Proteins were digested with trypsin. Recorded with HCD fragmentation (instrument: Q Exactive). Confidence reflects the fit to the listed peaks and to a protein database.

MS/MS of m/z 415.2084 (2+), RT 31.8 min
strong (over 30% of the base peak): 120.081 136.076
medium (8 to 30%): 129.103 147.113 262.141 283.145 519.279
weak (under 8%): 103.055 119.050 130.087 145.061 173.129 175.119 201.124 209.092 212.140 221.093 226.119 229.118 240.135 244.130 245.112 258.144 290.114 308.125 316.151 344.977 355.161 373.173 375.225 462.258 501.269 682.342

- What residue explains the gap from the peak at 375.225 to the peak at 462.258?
  The gap comes to 87.033. The residue that fits is serine (S), residue mass 87.032.

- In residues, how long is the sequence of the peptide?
  7 residues long.

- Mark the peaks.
  120.081 = immonium F, 136.076 = immonium Y, 262.141 = y2, 147.113 = y1, 129.103 = y1-H2O, 283.145 = a2, 519.279 = y5, 130.087 = y1-NH3, 308.125 = YGS internal, 240.135 = GSL-H2O internal, 375.225 = y3, 221.093 = YG internal, 682.342 = y6, 290.114 = YGS-H2O internal, 244.130 = y2-H2O, 173.129 = SL-CO internal, 462.258 = y4, 201.124 = SL internal, 373.173 = GSLD internal, 229.118 = LD internal, 145.061 = GS internal, 501.269 = y5-H2O, 245.112 = y2-NH3, 316.151 = SLD internal, 258.144 = GSL internal

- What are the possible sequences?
  - FYGSLDK (99%)

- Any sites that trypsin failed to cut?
  Missed cleavages: none.